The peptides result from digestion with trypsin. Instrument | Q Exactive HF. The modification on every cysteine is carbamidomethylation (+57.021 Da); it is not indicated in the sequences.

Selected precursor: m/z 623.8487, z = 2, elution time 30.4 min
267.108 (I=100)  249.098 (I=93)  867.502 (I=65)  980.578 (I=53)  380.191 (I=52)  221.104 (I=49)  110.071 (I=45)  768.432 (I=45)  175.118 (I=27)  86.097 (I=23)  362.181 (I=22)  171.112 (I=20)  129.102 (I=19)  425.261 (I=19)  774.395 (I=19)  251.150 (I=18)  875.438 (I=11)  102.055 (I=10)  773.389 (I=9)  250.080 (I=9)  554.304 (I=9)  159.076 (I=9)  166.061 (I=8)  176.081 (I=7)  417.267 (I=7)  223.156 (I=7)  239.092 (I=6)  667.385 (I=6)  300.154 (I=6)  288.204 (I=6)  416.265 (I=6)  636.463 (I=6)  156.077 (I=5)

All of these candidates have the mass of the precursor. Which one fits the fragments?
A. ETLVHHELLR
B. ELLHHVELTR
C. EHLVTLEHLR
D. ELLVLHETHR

The answer is C. Tally of matched b and y ions: 3 for A, 1 for B, 10 for C and 1 for D.

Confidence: 99%
Matched peaks: L/I immonium at 86.097; a(1) at 102.055; H immonium at 110.071; y(1) at 175.118; internal-HL-CO at 223.156; b(2)-H2O at 249.098; internal-HL at 251.150; b(2) at 267.108; y(2) at 288.204; b(3)-H2O at 362.181; b(3) at 380.191; y(3) at 425.261; y(4) at 554.304; y(5) at 667.385; y(6) at 768.432; y(7) at 867.502; y(8) at 980.578